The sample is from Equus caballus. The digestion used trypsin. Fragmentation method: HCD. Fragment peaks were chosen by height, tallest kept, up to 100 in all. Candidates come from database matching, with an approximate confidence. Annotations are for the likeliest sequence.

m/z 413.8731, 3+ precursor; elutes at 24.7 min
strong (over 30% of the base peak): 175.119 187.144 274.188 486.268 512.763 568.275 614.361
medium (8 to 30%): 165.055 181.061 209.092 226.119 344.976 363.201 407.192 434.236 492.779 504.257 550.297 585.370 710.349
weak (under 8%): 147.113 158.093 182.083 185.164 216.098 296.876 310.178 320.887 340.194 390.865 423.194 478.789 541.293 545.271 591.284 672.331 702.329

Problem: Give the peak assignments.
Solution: 175.119 (y1 +R), 363.201 (y3 +TS), 434.236 (y4 +A), 710.349 (y6 +FE), 512.763 (y9 2+ +GTR), 216.098 (b2 +SQ), 158.093 (y1-NH3), 545.271 (y5-H2O), 568.275 (y10-NH3 2+), 504.257 (internal-RFEA)

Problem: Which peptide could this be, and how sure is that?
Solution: SQGTRFEATSR
Confidence: 99%
Competing matches: nothing close

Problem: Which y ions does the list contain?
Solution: y1, y3, y4, y6 and y9.

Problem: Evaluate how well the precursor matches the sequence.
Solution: The m/z should be 413.8741 in theory, so the error is -2.3 ppm.